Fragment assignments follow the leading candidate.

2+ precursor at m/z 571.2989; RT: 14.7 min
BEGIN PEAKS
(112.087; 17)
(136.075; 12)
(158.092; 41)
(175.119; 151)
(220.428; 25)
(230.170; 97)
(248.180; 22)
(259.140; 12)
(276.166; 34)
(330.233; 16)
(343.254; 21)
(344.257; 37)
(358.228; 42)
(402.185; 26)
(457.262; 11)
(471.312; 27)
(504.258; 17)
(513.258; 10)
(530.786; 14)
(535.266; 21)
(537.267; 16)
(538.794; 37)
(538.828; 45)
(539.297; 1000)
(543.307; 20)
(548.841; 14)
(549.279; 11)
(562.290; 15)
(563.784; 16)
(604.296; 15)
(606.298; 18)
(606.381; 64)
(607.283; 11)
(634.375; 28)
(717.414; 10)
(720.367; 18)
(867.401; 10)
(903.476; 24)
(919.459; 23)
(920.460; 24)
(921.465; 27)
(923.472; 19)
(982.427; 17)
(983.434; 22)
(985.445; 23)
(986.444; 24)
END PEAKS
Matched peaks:
175.119: y(1)
358.228: b(1)
471.312: b(2)
634.375: b(3)
158.092: y(1)-NH3
607.283: y(5)-CH4SO
720.367: y(6)-CH4SO
717.414: b(4)-CH4SO
903.476: b(6)-CH4SO
330.233: a(1)
606.381: a(3)
539.297: p-CH4SO²⁺
562.290: p-H2O²⁺
112.087: immonium R-NH3
136.075: immonium Y
230.170: intact tag
Assignment: [TMT6plex]-QLYM[Oxidation]GER
Chance of being right: 0.99
Mods: a TMT 6/10/11-plex tag on the N-terminus and oxidation on M4
Elemental formula: C46[13C]4H81N12[15N]O15S
Theoretical neutral mass: 1140.5800 Da
Error: +2.8 ppm
Matched intensity: 71%
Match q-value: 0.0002
Precursor neutral mass: 1140.583 Da

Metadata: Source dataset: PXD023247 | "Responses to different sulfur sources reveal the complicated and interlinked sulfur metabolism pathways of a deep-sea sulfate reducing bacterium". Taxonomy: Oceanidesulfovibrio marinus. Sample details: run type: fraction series; strain: CS1; material: cells. Digestion of the proteins employed trypsin. Measured on Q Exactive Plus (HCD).